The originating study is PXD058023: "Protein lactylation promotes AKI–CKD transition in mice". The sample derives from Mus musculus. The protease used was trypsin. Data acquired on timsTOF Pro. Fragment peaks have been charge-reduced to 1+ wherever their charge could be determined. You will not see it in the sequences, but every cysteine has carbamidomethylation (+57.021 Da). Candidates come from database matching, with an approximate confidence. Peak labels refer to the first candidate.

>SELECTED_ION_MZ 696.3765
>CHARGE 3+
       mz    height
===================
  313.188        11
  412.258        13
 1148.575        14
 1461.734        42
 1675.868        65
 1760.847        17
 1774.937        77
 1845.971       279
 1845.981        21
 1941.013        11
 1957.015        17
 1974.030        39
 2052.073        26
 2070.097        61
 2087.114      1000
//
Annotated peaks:
ion	m/z
y9	1148.575
y12 +AEI	1461.734
y13 +K(hib)	1675.868
y14 +V	1774.937
y15 +A	1845.971
y16 +Q	1974.030
b3 +LQA	313.188
b4 +V	412.258
b16	1941.013
y16-NH3	1957.015
parent	2087.114
Peptide call: LQAVK(hib)AEIHDLQEEHIK (40%); other (60%)
Measured neutral mass: 2086.108 Da